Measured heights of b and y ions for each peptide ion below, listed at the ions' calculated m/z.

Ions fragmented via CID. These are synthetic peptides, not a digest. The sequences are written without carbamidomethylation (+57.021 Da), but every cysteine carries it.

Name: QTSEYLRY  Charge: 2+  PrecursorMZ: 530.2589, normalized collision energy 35
182.081 240 y1
230.114 100 b2
338.182 999 y2
372.190 10 y5(2+)
415.706 140 y6(2+)
439.722 260 b7(2+)
446.188 30 b4
451.266 769 y3
466.230 20 y7(2+)
609.251 20 b5
614.330 929 y4
722.336 20 b6
743.372 110 y5
830.404 360 y6
878.437 150 b7
931.452 20 y7

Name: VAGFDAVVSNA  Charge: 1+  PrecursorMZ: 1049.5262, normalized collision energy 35
489.267 40 y5
490.230 100 b5
560.304 50 y6
561.267 220 b6
660.335 919 b7
675.331 40 y7
759.404 999 b8
822.399 30 y8
846.436 150 b9
879.421 110 y9
950.458 30 y10
960.479 559 b10

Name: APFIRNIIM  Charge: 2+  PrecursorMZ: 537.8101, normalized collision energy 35
169.097 20 b2
263.142 150 y2
316.166 30 b3
406.742 450 b7(2+)
429.250 30 b4
453.765 50 y7(2+)
463.285 999 b8(2+)
502.292 180 y8(2+)
585.351 70 b5
646.370 70 y5
699.394 30 b6
759.455 70 y6
812.478 460 b7
906.523 90 y7
925.562 290 b8

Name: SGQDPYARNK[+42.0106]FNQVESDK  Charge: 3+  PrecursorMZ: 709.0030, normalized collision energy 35
273.119 20 b3
349.172 30 y3
353.174 10 y6(2+)
388.146 110 b4
410.196 10 y7(2+)
478.214 40 y4
483.730 20 y8(2+)
485.199 10 b5
495.225 10 b9(2+)
568.783 20 y9(2+)
577.283 40 y5
580.278 120 b10(2+)
625.804 30 y10(2+)
648.262 20 b6
653.812 50 b11(2+)
719.299 30 b7
739.373 40 y12(2+)
774.863 40 b13(2+)
819.384 110 y7
820.905 60 y13(2+)
824.397 50 b14(2+)
869.431 999 y14(2+)
875.401 30 b8
888.919 30 b15(2+)
926.945 589 y15(2+)
932.435 30 b16(2+)
966.453 110 y8
989.444 40 b9
990.974 60 y16(2+)
1019.485 10 y17(2+)
1250.601 10 y10